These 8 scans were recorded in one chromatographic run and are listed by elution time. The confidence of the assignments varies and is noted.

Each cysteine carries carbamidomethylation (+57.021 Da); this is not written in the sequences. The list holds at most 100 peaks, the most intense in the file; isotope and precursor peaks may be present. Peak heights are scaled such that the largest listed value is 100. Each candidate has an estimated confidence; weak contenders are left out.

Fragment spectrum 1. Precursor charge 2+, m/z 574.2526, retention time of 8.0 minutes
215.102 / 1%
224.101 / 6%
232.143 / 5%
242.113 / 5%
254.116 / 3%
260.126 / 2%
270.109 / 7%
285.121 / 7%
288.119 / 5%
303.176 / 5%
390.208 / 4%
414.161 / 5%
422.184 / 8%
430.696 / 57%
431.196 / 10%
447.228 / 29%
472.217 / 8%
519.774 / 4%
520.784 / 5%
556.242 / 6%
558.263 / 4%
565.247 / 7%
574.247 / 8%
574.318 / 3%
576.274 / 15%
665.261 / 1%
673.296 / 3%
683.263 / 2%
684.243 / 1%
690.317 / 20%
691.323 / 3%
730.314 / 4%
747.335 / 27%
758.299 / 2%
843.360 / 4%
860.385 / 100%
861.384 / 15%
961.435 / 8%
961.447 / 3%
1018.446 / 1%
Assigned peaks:
* 860.385 = y9
* 430.696 = y9^2
* 861.384 = y9+i
* 431.196 = y9^2+i
* 422.184 = y9-NH3^2
* 472.217 = y10-H2O^2
* 961.435 = y10
* 565.247 = p-H2O^2
* 270.109 = b3-H2O
* 556.242 = b6
* 288.119 = b3
* 232.143 = y2
* 843.360 = y9-NH3
* 260.126 = a3
* 1018.446 = y11
Likeliest peptide: EGTPGNEGSSGR (high, 90%)

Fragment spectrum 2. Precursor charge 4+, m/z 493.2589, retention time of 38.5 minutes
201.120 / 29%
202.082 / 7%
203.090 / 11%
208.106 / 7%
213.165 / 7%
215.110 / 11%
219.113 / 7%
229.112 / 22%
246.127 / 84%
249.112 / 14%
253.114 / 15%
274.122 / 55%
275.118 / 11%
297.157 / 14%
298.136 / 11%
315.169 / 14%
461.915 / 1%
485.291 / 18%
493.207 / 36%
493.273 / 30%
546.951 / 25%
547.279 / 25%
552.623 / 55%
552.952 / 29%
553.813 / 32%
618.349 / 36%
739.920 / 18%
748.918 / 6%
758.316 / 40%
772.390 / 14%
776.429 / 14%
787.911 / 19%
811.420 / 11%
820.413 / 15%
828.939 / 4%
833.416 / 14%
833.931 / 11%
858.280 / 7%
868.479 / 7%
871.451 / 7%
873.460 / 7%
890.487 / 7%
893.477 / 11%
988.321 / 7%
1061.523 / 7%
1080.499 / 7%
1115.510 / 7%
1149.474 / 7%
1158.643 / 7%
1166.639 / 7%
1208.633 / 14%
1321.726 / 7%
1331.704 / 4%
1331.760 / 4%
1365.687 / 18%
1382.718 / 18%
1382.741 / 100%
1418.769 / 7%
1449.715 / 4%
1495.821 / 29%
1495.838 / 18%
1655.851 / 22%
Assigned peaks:
* 1382.741 = y11
* 552.623 = y13^3
* 618.349 = y10^2
* 553.813 = y9^2
* 552.952 = y13^3+i
* 1495.821 = y12
* 547.279 = b14^3
* 1655.851 = y13
* 1365.687 = y11-NH3
* 485.291 = y8^2
* 820.413 = b14^2
* 297.157 = b3-H2O
* 315.169 = b3
* 298.136 = b3-NH3
* 202.082 = b2
* 1115.510 = b9
Likeliest peptide: NSICLFEHNTGRPLRR (low, 50%); else NSICIFEHNTGRPLRR (low, 50%)

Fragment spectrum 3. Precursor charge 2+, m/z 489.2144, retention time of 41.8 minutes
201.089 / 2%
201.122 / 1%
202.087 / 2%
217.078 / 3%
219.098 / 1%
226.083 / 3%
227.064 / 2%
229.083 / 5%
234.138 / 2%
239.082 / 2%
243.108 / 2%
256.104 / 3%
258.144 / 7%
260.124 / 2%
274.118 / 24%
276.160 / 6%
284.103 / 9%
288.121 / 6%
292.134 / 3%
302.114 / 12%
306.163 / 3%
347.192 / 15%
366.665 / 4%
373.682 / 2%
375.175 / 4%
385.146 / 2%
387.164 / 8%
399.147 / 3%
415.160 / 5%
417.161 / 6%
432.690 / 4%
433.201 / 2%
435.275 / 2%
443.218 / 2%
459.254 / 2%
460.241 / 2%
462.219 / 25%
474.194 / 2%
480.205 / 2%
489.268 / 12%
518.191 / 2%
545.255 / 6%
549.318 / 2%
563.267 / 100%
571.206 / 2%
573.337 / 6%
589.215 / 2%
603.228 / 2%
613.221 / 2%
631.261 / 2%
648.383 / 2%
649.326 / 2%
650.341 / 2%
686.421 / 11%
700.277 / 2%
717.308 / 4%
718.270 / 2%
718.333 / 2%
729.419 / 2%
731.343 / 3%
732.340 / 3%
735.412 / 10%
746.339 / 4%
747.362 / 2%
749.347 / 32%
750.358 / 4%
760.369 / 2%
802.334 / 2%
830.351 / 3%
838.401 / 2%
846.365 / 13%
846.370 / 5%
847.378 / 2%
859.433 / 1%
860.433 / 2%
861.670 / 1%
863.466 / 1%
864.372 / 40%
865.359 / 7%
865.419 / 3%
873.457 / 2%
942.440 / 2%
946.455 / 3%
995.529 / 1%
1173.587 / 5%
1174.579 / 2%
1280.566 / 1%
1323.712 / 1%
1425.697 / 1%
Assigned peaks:
* 563.267 = y5
* 864.372 = y7
* 749.347 = y6
* 462.219 = y4
* 274.118 = internal DW-CO
* 347.192 = y3
* 846.365 = y7-H2O
* 302.114 = internal DW
* 387.164 = a3
* 258.144 = y2-H2O
* 288.121 = internal TDA
* 417.161 = internal TDAE
* 545.255 = y5-H2O
* 229.083 = b2
* 415.160 = b3
* 366.665 = y6-NH3^2
* 432.690 = y7^2
* 375.175 = y6^2
* 474.194 = internal WTDA
* 480.205 = p-H2O^2
* 518.191 = internal DWTD
* 201.089 = a2
* 613.221 = b5-H2O
Likeliest peptide: [+42.0106]-ADWTDAEK (very high, 99%)

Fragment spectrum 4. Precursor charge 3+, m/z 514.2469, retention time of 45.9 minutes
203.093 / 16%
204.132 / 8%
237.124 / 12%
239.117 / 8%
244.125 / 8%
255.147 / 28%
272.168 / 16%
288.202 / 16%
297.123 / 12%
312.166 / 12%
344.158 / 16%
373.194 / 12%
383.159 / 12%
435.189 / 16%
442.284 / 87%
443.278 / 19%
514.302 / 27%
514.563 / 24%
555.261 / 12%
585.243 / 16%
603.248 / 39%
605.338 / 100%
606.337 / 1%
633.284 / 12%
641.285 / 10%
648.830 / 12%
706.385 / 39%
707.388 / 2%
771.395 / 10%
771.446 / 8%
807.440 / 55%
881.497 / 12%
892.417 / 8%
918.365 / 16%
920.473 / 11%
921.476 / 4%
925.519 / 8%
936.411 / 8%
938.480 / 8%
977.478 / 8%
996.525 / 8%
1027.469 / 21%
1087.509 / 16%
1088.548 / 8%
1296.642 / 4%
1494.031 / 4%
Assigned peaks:
* 605.338 = y5
* 442.284 = y4
* 807.440 = y7
* 603.248 = b6
* 706.385 = y6
* 255.147 = y2-NH3
* 272.168 = y2
* 918.365 = b9-H2O
* 585.243 = b6-H2O
* 920.473 = y8-H2O
* 938.480 = y8
* 977.478 = y9-H2O
* 921.476 = y8-H2O+i
* 707.388 = y6+i
* 606.337 = y5+i
Likeliest peptide: MASQQGMTTYGLPR (high, 90%)

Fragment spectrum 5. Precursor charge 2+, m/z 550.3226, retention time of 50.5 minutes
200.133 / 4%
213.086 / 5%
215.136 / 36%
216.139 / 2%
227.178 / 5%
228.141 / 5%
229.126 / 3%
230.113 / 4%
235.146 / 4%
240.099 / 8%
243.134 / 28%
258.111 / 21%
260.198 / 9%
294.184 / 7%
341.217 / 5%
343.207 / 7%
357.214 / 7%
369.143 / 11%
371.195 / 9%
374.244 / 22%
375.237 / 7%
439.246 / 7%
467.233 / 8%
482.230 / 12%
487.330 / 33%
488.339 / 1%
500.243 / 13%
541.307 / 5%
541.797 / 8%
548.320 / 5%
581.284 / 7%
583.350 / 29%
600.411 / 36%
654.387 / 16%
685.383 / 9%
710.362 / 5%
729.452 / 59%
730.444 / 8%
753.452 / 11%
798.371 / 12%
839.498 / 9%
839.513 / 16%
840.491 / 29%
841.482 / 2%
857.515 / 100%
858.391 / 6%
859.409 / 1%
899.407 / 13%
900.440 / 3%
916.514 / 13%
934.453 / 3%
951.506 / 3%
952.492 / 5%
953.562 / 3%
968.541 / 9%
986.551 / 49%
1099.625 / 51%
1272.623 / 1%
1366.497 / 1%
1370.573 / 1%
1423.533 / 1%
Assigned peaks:
* 857.515 = y7
* 729.452 = y6
* 986.551 = y8
* 600.411 = y5
* 215.136 = a2
* 487.330 = y4
* 840.491 = y7-NH3
* 243.134 = b2
* 374.244 = y3
* 258.111 = internal EQ
* 500.243 = b4
* 482.230 = b4-H2O
* 839.498 = y7-H2O
* 968.541 = y8-H2O
* 371.195 = b3
* 260.198 = y2
* 240.099 = internal EQ-H2O
* 343.207 = a3
* 357.214 = y3-NH3
* 541.307 = p-H2O^2
* 227.178 = internal LL
* 230.113 = internal EQ-CO
* 216.139 = a2+i
Likeliest peptide: IEQELLNIK (very high, 99%)

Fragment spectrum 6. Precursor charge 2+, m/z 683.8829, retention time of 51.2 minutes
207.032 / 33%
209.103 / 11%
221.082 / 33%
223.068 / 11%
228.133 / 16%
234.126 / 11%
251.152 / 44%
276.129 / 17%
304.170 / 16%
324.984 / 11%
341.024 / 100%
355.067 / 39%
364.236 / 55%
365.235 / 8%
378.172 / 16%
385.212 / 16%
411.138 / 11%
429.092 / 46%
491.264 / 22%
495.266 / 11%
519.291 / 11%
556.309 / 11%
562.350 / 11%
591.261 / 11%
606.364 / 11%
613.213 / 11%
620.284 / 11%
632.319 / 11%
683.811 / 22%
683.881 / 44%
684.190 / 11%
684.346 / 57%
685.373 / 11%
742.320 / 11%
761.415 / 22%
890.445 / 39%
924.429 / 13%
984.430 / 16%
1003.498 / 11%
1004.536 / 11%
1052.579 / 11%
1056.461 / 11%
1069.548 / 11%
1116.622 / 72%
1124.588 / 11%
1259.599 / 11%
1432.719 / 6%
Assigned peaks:
* 1116.622 = y10
* 364.236 = b3
* 251.152 = b2
* 890.445 = y8
* 761.415 = y7
* 606.364 = b5
Likeliest peptide: IHLLEAEELTAK (high, 90%)

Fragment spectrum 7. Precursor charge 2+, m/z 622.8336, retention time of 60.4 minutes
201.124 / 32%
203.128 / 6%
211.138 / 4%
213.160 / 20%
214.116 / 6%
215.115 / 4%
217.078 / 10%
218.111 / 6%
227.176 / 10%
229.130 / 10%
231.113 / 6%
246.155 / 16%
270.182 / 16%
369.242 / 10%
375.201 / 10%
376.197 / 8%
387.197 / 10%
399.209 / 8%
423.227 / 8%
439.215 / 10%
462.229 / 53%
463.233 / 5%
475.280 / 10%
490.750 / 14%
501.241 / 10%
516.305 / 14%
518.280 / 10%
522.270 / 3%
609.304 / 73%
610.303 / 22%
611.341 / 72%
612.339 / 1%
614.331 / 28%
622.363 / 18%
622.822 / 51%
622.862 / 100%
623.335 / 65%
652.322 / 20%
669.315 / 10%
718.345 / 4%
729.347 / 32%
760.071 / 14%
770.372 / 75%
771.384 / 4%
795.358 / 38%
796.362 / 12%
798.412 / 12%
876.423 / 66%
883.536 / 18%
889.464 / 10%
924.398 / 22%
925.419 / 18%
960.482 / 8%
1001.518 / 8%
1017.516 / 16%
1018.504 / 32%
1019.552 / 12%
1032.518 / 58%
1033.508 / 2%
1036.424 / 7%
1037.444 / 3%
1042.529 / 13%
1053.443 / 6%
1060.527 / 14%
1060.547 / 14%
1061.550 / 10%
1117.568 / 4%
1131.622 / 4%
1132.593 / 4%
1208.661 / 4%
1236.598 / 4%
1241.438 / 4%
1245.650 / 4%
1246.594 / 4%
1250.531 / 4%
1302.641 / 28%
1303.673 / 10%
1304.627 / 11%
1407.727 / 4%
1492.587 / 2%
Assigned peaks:
* 876.423 = y7
* 1032.518 = y9
* 729.347 = y6
* 614.331 = y5
* 213.160 = b2
* 270.182 = b3
* 387.197 = y3
* 501.241 = y4
Likeliest peptide: IVGVFDINPDR (very high, 99%)

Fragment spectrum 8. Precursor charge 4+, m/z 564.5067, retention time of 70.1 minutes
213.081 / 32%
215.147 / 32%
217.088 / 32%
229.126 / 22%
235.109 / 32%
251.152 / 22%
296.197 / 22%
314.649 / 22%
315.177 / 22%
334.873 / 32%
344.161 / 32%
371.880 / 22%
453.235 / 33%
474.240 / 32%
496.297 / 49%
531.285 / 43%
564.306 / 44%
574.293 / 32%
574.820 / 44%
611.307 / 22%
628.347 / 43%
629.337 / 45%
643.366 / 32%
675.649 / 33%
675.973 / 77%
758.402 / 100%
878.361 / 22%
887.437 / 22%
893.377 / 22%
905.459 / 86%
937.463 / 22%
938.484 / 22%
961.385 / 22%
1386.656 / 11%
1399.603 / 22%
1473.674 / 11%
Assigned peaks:
* 758.402 = y6
* 905.459 = y7
* 496.297 = y4
* 453.235 = y7^2
* 574.293 = y9^2
* 643.366 = y5
* 229.126 = y2-NH3
* 887.437 = y7-H2O
Likeliest peptide: SETREDCTEELFDFLHAR (high, 90%)

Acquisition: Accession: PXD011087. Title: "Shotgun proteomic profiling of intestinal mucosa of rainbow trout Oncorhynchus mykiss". Sample species: Oncorhynchus mykiss. The peptides result from digestion with trypsin. MS used: TripleTOF 5600.